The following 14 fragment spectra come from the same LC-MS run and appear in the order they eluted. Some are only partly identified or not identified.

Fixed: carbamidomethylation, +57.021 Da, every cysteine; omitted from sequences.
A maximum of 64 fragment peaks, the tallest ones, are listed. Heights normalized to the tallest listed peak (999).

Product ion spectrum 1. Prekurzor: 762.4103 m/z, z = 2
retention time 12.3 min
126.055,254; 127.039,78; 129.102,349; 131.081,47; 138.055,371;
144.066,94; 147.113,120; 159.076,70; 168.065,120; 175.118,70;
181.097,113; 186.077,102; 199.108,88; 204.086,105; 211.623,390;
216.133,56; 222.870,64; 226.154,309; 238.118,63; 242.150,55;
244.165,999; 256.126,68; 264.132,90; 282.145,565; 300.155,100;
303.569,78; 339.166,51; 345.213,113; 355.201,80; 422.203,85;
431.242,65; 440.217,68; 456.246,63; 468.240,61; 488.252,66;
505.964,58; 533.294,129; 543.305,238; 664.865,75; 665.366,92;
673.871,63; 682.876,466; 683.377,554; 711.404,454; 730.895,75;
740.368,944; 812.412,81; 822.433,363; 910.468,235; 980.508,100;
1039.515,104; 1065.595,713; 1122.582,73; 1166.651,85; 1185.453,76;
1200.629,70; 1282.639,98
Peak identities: 147.11 [y1 +K] | 244.17 [y2 +P] | 345.21 [y3 +T] | 543.31 [y5 +PT] | 711.40 [y7 +PA] | 1065.60 [y10 +PKE] | 533.29 [y10^2] | 1166.65 [y11 +T] | 682.88 [y13^2 +PT] | 159.08 [b2 +SA] | 256.13 [b3 +P] | 683.38 [b7] | 812.41 [b8 +E] | 980.51 [b10 +PA] | 129.10 [y1-H2O] | 226.15 [y2-H2O] | 822.43 [y8-H2O] | 673.87 [y13-H2O^2] | 238.12 [b3-H2O] | 339.17 [b4-H2O] | 440.22 [b5-H2O] | 665.37 [b7-H2O] | 131.08 [a2] | 181.10 [internal PT-H2O] | 199.11 [internal PT] | 282.15 [internal PTT-H2O] | 300.16 [internal PTT] | 456.25 [internal TPKE]
Top candidate: SAPTTPKEPAPTTPK as its M+1 isotope
ID confidence: secure

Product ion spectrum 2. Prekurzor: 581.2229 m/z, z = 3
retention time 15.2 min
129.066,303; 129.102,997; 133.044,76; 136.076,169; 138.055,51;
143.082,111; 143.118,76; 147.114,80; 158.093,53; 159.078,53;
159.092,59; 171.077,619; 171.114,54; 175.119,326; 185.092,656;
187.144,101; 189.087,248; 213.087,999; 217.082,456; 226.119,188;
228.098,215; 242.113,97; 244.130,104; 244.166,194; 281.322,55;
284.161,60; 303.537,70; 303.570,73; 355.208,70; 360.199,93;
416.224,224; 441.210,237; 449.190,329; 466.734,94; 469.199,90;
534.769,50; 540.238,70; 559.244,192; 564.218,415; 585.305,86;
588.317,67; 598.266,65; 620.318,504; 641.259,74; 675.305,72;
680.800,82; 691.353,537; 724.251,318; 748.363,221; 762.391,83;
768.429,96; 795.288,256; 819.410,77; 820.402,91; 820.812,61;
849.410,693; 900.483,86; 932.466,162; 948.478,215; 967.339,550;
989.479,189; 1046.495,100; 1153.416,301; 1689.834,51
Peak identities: 175.12 [y1 +R] | 449.19 [y3 +NC] | 564.22 [y4 +D] | 724.25 [y5 +C] | 795.29 [y6 +A] | 967.34 [y8 +GD] | 1153.42 [y9 +W] | 641.26 [y10^2 +K] | 820.81 [y13^2 +DED] | 217.08 [b2 +TD] | 158.09 [y1-NH3] | 189.09 [a2] | 133.04 [Imm-C(cam)] | 159.09 [Imm-W]
Top candidate: TDEDKWGDACDNCR
ID confidence: secure
Termini: one end was not made by the enzyme

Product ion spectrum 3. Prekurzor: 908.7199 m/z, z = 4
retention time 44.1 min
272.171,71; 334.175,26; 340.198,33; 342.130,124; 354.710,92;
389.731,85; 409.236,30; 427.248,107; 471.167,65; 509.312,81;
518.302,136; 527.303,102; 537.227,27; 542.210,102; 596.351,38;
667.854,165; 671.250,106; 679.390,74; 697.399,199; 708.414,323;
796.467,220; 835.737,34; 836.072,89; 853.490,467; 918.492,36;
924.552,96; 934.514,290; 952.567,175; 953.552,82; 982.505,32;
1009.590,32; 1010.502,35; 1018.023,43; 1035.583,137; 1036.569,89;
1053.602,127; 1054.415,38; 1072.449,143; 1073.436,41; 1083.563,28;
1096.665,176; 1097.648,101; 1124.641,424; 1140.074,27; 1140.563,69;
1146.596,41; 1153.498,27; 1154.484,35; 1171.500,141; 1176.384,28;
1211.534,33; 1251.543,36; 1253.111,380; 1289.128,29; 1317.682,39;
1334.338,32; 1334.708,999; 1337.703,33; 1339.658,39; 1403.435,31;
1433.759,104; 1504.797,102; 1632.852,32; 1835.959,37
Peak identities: 272.17 [y2 +PR] | 708.41 [y6] | 354.71 [y6^2] | 934.51 [y8 +PE] | 1334.71 [y12] | 667.85 [y12^2] | 1433.76 [y13 +V] | 1504.80 [y14 +A] | 1632.85 [y15 +Q] | 982.51 [y18^2 +ETT] | 1018.02 [y19^2 +A] | 1140.07 [y21^2 +DE] | 1253.11 [y23^2 +PE] | 835.74 [y23^3] | 509.31 [b5] | 596.35 [b6 +S] | 697.40 [b7 +T] | 796.47 [b8 +V] | 853.49 [b9 +G] | 427.25 [b9^2] | 952.57 [b10 +V] | 1053.60 [b11 +T] | 527.30 [b11^2] | 1124.64 [b12 +A] | 1317.68 [y12-NH3] | 679.39 [b7-H2O] | 340.20 [b7-H2O^2] | 389.73 [b8-H2O^2] | 1035.58 [b11-H2O] | 1036.57 [b11-NH3] | 518.30 [b11-H2O^2] | 1289.13 [b26-NH3^2] | 1339.66 [b27-NH3^2] | 342.13 [internal PED] | 542.21 [internal PEDEA] | 671.25 [internal PEDEAE] | 836.07 [y23^3 13C]
Top candidate: RVGPVSTVGVTAPEDEAETTQAVPTTTPEPPNKPR as its M+3 isotope
ID confidence: secure

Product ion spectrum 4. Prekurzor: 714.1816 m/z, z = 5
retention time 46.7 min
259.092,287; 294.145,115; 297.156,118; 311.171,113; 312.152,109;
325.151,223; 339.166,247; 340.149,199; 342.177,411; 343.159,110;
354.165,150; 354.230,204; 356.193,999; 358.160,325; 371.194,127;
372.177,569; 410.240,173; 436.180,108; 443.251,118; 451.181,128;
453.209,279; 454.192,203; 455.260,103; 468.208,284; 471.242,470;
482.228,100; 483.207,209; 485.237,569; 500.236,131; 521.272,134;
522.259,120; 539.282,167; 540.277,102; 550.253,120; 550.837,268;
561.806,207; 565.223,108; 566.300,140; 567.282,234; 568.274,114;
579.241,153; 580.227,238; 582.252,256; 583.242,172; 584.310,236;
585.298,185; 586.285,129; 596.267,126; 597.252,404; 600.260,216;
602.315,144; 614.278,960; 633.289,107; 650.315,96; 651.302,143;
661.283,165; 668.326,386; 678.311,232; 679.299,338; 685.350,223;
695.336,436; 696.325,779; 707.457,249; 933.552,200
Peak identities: nothing assigned
Top candidate: unidentified

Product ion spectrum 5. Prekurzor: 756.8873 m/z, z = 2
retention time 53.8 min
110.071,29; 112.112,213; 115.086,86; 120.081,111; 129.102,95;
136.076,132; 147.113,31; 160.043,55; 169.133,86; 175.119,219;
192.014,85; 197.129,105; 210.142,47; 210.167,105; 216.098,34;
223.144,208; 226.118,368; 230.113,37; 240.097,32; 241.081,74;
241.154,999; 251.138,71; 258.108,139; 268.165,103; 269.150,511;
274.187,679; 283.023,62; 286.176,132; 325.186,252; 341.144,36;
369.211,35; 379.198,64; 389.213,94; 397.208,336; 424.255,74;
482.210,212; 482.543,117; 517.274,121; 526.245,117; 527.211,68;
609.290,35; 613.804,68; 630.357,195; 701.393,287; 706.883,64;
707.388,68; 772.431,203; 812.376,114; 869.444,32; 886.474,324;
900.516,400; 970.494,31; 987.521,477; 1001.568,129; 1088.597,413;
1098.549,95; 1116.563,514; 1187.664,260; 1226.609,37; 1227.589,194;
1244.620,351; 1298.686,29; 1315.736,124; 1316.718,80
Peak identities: 175.12 [y1 +R] | 274.19 [y2 +V] | 389.21 [y3 +D] | 517.27 [y4 +Q] | 630.36 [y5 +L] | 701.39 [y6 +A] | 772.43 [y7 +A] | 886.47 [y8 +N] | 987.52 [y9 +T] | 1116.56 [y10 +E] | 1244.62 [y11 +Q] | 269.15 [b2 +(+26.02)-EL] | 397.21 [b3 +Q] | 526.25 [b4 +E] | 812.38 [b7 +TNA] | 869.44 [y8-NH3] | 970.49 [y9-NH3] | 1098.55 [y10-H2O] | 1226.61 [y11-H2O] | 1227.59 [y11-NH3] | 613.80 [y11-H2O^2] | 251.14 [b2-H2O] | 379.20 [b3-H2O] | 609.29 [b5-H2O] | 241.15 [a2] | 369.21 [a3] | 216.10 [internal TN] | 230.11 [internal QE-CO] | 240.10 [internal QE-H2O] | 258.11 [internal QE]
Top candidate: (+26.02)-ELQETNAALQDVR
ID confidence: probable

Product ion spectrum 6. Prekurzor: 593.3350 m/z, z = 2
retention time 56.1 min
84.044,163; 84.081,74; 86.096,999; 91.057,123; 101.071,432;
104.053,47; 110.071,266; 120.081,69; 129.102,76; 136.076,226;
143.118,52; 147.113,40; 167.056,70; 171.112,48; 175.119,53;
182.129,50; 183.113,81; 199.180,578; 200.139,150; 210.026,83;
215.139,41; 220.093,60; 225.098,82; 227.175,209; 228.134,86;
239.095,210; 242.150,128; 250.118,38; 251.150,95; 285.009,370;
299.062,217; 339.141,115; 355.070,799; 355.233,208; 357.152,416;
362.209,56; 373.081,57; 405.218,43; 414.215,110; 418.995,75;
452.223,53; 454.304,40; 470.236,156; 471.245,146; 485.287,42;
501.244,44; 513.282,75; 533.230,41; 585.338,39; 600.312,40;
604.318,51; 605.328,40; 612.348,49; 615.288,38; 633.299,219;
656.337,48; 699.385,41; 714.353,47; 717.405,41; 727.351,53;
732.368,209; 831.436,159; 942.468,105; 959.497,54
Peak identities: 220.09 [y2 +SN] | 357.15 [y3 +H] | 470.24 [y4 +L] | 633.30 [y5 +Y] | 732.37 [y6 +V] | 831.44 [y7 +V] | 959.50 [y8 +Q] | 227.18 [b2 +LL] | 355.23 [b3 +Q] | 454.30 [b4 +V] | 339.14 [y3-H2O] | 452.22 [y4-H2O] | 615.29 [y5-H2O] | 714.35 [y6-H2O] | 942.47 [y8-NH3] | 471.25 [y8-H2O^2] | 199.18 [a2] | 200.14 [internal QV-CO] | 225.10 [internal HS] | 228.13 [internal QV] | 242.15 [internal LQ] | 251.15 [internal LH] | 362.21 [internal VVY] | 414.22 [internal YLH] | 501.24 [internal YLHS] | 513.28 [internal VYLH] | 84.04 [Imm-Q-NH3] | 86.10 [Imm-L/I] | 101.07 [Imm-Q] | 110.07 [Imm-H] | 136.08 [Imm-Y]
Top candidate: LLQVVYLHSN
ID confidence: secure
Termini: one end was not made by the enzyme

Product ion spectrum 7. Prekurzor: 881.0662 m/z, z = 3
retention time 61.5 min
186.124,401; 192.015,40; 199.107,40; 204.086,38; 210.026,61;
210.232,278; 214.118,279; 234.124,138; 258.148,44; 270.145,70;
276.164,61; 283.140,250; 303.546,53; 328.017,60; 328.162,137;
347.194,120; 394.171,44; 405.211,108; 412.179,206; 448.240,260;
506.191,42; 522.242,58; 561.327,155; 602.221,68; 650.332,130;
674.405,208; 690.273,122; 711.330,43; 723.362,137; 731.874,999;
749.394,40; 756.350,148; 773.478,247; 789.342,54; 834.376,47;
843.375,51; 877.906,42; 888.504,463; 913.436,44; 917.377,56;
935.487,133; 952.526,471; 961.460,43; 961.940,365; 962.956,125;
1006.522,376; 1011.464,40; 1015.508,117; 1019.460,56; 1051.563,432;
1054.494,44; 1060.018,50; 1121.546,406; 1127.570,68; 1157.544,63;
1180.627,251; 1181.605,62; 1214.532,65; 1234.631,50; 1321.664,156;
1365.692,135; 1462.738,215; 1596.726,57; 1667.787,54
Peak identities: 276.16 [y2 +TR] | 405.21 [y3 +E] | 1121.55 [y9] | 1234.63 [y10 +I] | 1321.66 [y11 +S] | 1596.73 [y13 +CD] | 1667.79 [y14 +A] | 834.38 [y14^2] | 877.91 [y15^2 +S] | 913.44 [y16^2 +A] | 961.94 [y17^2 +P] | 1019.46 [y18^2 +D] | 1157.54 [y20^2 +FE] | 1214.53 [y21^2 +N] | 214.12 [b2 +NV] | 328.16 [b3 +N] | 186.12 [a2] | 602.22 [internal PASACD]
Top candidate: NVNFEDPASACDSINAW(+3.99)VKNETR
ID confidence: favoured

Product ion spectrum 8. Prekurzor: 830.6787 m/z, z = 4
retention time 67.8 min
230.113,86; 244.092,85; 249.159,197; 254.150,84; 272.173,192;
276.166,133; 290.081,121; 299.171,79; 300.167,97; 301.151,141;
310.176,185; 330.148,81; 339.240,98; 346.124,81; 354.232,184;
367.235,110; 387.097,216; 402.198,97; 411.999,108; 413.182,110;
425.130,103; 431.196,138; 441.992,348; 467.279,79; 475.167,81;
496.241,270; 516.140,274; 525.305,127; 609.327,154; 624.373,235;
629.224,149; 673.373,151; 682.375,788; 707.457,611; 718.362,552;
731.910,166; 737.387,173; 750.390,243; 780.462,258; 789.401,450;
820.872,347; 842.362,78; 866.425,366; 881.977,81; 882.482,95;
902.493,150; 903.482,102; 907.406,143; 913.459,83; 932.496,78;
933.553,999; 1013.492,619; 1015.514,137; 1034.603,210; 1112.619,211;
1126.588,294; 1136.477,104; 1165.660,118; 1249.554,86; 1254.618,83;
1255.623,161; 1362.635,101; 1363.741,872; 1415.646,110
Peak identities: 272.17 [y2 +PR] | 707.46 [y6] | 354.23 [y6^2] | 933.55 [y8 +PE] | 467.28 [y8^2] | 1034.60 [y9 +T] | 1363.74 [y12 +PTM] | 682.38 [y12^2] | 731.91 [y13^2 +V] | 881.98 [y16^2 +TQA] | 932.50 [y17^2 +T] | 367.24 [b4] | 525.31 [b6 +SA] | 624.37 [b7 +V] | 780.46 [b9 +GV] | 1254.62 [b13] | 673.37 [y12-H2O^2] | 339.24 [a4] | 254.15 [internal GPV] | 299.17 [internal QAV] | 301.15 [internal TQA] | 330.15 [internal PTM] | 346.12 [internal TED] | 402.20 [internal TTQA] | 431.20 [internal PTMT] | 475.17 [internal TEDE] | 882.48 [y16^2 13C] | 1255.62 [b13 13C]
Top candidate: LGPVSAVGVTEDEAETTQAVPTMTPEPPIKPR as its M+2 isotope
ID confidence: probable

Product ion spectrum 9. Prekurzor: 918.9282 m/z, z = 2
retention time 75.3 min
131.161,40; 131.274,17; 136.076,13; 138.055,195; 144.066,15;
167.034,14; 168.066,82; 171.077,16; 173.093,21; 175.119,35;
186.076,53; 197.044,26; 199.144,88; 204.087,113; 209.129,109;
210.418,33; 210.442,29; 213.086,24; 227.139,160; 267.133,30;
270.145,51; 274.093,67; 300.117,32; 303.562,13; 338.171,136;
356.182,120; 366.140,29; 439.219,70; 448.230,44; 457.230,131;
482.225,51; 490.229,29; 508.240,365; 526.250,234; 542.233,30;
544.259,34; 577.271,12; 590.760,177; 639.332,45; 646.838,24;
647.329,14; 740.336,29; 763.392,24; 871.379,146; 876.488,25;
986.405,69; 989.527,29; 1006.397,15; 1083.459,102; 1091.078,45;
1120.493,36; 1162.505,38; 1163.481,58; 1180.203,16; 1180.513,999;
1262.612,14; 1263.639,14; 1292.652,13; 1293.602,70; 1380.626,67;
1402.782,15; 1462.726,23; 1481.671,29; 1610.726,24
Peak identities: 175.12 [y1 +R] | 448.23 [y3 +CL] | 577.27 [y4 +E] | 740.34 [y5 +Y] | 871.38 [y6 +M] | 986.41 [y7 +D] | 1083.46 [y8 +P] | 542.23 [y8^2] | 1180.51 [y9 +P] | 590.76 [y9^2] | 1293.60 [y10 +L] | 1380.63 [y11 +S] | 1481.67 [y12 +T] | 1610.73 [y13 +E] | 227.14 [b2 +(+26.02)-IS] | 356.18 [b3 +E] | 457.23 [b4 +T] | 544.26 [b5 +S] | 1162.51 [y9-H2O] | 1163.48 [y9-NH3] | 209.13 [b2-H2O] | 338.17 [b3-H2O] | 439.22 [b4-H2O] | 526.25 [b5-H2O] | 639.33 [b6-H2O] | 199.14 [a2] | 213.09 [internal PD] | 136.08 [Imm-Y]
Top candidate: (+26.02)-ISETSLPPDMYECLR
ID confidence: probable

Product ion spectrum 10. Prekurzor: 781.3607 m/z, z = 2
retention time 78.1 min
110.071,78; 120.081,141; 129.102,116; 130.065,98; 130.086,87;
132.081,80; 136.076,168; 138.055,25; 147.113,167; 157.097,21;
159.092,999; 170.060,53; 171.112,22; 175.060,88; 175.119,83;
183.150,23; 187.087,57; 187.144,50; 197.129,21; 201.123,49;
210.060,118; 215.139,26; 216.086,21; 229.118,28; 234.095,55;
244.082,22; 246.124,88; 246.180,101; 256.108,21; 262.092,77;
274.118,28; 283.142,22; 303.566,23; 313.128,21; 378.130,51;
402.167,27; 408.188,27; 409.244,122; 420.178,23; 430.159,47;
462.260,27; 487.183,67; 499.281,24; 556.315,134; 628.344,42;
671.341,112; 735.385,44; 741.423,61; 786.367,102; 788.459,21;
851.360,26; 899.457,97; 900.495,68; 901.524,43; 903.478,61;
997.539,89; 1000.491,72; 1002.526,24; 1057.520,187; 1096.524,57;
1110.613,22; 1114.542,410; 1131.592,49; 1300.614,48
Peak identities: 147.11 [y1 +K] | 246.18 [y2 +V] | 409.24 [y3 +Y] | 556.32 [y4 +F] | 671.34 [y5 +D] | 786.37 [y6 +D] | 899.46 [y7 +L] | 1000.49 [y8 +T] | 1057.52 [y9 +G] | 1114.54 [y10 +G] | 1300.61 [y11 +W] | 129.10 [y1-H2O] | 130.09 [y1-NH3] | 1096.52 [y10-H2O] | 187.14 [internal TL-CO] | 197.13 [internal TL-H2O] | 201.12 [internal LD-CO] | 215.14 [internal TL] | 229.12 [internal LD] | 246.12 [internal SW-CO] | 256.11 [internal SW-H2O] | 274.12 [internal SW] | 378.13 [internal DDF] | 120.08 [Imm-F] | 136.08 [Imm-Y] | 159.09 [Imm-W]
Top candidate: N(+0.98)GSWGGTLDDFYVK as its M+2 isotope
ID confidence: probable

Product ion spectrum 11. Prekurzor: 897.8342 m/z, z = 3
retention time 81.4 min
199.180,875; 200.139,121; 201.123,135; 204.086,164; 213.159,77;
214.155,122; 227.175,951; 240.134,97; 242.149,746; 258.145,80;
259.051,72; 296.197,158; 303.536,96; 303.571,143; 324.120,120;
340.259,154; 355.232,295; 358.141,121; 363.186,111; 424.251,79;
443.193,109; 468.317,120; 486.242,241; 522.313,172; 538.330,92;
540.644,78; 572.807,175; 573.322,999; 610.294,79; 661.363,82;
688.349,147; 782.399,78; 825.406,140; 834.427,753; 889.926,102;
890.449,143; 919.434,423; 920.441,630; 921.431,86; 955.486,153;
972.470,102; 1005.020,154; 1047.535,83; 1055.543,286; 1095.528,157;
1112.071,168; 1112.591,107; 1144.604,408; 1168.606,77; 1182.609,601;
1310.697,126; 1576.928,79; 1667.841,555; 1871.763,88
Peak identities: 363.19 [y3 +SEK] | 573.32 [y5 +PI] | 688.35 [y6 +D] | 825.41 [y7 +H] | 972.47 [y8 +F] | 1182.61 [y10 +PI] | 1310.70 [y11 +K] | 1667.84 [y14 +PME] | 834.43 [y14^2] | 955.49 [y16^2 +LE] | 1005.02 [y17^2 +V] | 1055.54 [y18^2 +T] | 227.18 [b2 +LI] | 340.26 [b3 +L] | 468.32 [b4 +Q] | 258.15 [y2-H2O] | 199.18 [a2] | 201.12 [internal TV] | 213.16 [internal VL] | 214.16 [internal LQ-CO] | 242.15 [internal LQ] | 355.23 [internal ILQ] | 358.14 [internal EPM] | 610.29 [internal PIFHD]
Top candidate: LILQLTVLEPMEKPIFHDPISEK as its M+1 isotope
ID confidence: secure

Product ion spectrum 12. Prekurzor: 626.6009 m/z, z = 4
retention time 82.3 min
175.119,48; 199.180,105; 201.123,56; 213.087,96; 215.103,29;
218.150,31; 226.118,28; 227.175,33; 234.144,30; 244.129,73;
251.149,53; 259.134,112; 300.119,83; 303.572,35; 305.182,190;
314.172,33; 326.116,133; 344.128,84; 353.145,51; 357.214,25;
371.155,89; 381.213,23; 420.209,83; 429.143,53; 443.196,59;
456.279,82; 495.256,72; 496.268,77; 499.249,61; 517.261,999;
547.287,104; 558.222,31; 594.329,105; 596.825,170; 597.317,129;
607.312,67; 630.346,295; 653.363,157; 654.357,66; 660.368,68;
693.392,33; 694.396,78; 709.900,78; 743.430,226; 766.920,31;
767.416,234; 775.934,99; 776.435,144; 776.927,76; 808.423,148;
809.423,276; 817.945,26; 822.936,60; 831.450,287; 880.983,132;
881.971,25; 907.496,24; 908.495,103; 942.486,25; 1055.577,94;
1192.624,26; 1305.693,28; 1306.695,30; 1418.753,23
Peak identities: 218.15 [y2 +AK] | 305.18 [y3 +S] | 420.21 [y4 +D] | 517.26 [y5 +P] | 259.13 [y5^2] | 630.35 [y6 +I] | 743.43 [y7 +L] | 244.13 [b2 +KD] | 357.21 [b3 +I] | 456.28 [b4 +V] | 942.49 [b9] | 1055.58 [b10 +I] | 1192.62 [b11 +H] | 596.83 [b11^2] | 653.36 [b12^2 +L] | 709.90 [b13^2 +I] | 767.42 [b14^2 +D] | 831.45 [b15^2 +Q] | 880.98 [b16^2 +V] | 201.12 [y2-NH3] | 499.25 [y5-H2O] | 908.50 [y17-NH3^2] | 226.12 [b2-H2O] | 654.36 [b6-NH3] | 822.94 [b15-NH3^2] | 199.18 [internal LI-CO] | 213.09 [internal PD] | 227.18 [internal LI] | 251.15 [internal IH] | 300.12 [internal PDS] | 371.16 [internal PDSA]
Top candidate: KDIVTNN(+0.98)GVIHLIDQVLIPDSAK
ID confidence: favoured
Not ruled out: KDIVTN(+0.98)NGVIHLIDQVLIPDSAK, outside chance
Too few site-determining ions to place the modification firmly.

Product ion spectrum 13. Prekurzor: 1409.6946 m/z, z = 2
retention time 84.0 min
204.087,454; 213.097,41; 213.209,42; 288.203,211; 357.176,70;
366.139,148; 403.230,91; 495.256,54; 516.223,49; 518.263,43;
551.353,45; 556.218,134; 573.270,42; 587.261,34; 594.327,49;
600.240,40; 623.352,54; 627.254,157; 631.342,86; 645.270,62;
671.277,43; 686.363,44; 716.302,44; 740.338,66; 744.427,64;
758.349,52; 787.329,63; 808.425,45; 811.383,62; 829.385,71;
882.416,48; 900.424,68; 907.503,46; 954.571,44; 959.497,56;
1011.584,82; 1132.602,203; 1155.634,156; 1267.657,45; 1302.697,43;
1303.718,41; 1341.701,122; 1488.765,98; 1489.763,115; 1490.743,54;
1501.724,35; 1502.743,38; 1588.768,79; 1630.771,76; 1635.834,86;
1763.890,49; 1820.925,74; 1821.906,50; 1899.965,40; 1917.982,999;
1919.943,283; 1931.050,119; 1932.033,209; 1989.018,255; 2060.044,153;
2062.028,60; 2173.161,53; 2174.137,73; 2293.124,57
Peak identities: 288.20 [y2 +LR] | 403.23 [y3 +D] | 518.26 [y4 +D] | 631.34 [y5 +L] | 744.43 [y6 +I] | 954.57 [y8 +PI] | 1011.58 [y9 +G] | 1155.63 [y11 +GS] | 1341.70 [y13 +GE] | 1488.77 [y14 +F] | 1635.83 [y15 +F] | 1763.89 [y17 +GA] | 1820.93 [y18 +G] | 1917.98 [y19 +P] | 959.50 [y19^2] | 1989.02 [y20 +A] | 2060.04 [y21 +A] | 2173.16 [y22 +L] | 645.27 [b7] | 758.35 [b8 +L] | 829.39 [b9 +A] | 900.42 [b10 +A] | 1267.66 [y12-NH3] | 1899.97 [y19-H2O] | 556.22 [b6-H2O] | 627.25 [b7-H2O] | 740.34 [b8-H2O] | 811.38 [b9-H2O] | 882.42 [b10-H2O] | 1489.76 [y14 13C]
Top candidate: ELGCGGALAAPGGAFFGEGSGPIILDDLR as its M+1 isotope
ID confidence: secure

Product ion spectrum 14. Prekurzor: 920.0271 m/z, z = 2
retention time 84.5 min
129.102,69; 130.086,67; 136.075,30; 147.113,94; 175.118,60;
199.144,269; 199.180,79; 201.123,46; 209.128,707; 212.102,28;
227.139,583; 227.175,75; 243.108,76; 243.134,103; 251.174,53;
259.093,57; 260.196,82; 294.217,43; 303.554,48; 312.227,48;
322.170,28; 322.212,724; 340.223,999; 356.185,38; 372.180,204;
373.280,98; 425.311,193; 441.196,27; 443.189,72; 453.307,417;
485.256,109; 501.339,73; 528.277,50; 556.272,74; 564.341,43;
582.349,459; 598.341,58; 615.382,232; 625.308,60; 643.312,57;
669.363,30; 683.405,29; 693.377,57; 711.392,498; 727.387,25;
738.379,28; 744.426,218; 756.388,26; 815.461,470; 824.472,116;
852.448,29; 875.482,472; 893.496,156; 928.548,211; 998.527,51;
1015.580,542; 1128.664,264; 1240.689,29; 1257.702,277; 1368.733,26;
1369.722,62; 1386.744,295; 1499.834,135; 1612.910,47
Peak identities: 147.11 [y1 +K] | 260.20 [y2 +L] | 373.28 [y3 +L] | 501.34 [y4 +Q] | 615.38 [y5 +N] | 744.43 [y6 +E] | 815.46 [y7 +A] | 928.55 [y8 +L] | 1015.58 [y9 +S] | 1128.66 [y10 +L] | 1257.70 [y11 +E] | 1386.74 [y12 +E] | 1499.83 [y13 +L] | 1612.91 [y14 +L] | 227.14 [b2 +(+26.02)-LS] | 340.22 [b3 +L] | 453.31 [b4 +L] | 582.35 [b5 +E] | 711.39 [b6 +E] | 824.47 [b7 +L] | 129.10 [y1-H2O] | 130.09 [y1-NH3] | 1240.69 [y11-NH3] | 1368.73 [y12-H2O] | 1369.72 [y12-NH3] | 209.13 [b2-H2O] | 322.21 [b3-H2O] | 564.34 [b5-H2O] | 693.38 [b6-H2O] | 893.50 [b8-H2O] | 199.14 [a2] | 312.23 [a3] | 425.31 [a4] | 199.18 [internal LL-CO] | 201.12 [internal SL] | 227.18 [internal LL] | 243.11 [internal NQ] | 243.13 [internal LE] | 259.09 [internal EE] | 443.19 [internal AENQ]
Top candidate: (+26.02)-LSLLEELSLAENQLLK
ID confidence: probable

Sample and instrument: Taxon: Homo sapiens. Human aortic valve leaflets from heart transplant donors (controls) and from patients with calcific aortic valve disease, the latter split into noncalcified and calcified regions, were profiled by extracellular matrix proteomics to study hyalectan remodelling. This dataset holds the guanidine hydrochloride (core matrisome) extracts. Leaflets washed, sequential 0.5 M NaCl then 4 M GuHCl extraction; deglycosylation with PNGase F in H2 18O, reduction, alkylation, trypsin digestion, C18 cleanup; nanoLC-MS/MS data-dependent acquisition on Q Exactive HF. Experimental condition: material: aortic valve leaflet; extract: 4 M guanidine hydrochloride extract (core matrisome), deglycosylated. The peptides come from proteins digested with trypsin. Fragment spectra were generated by HCD and measured on Q Exactive HF.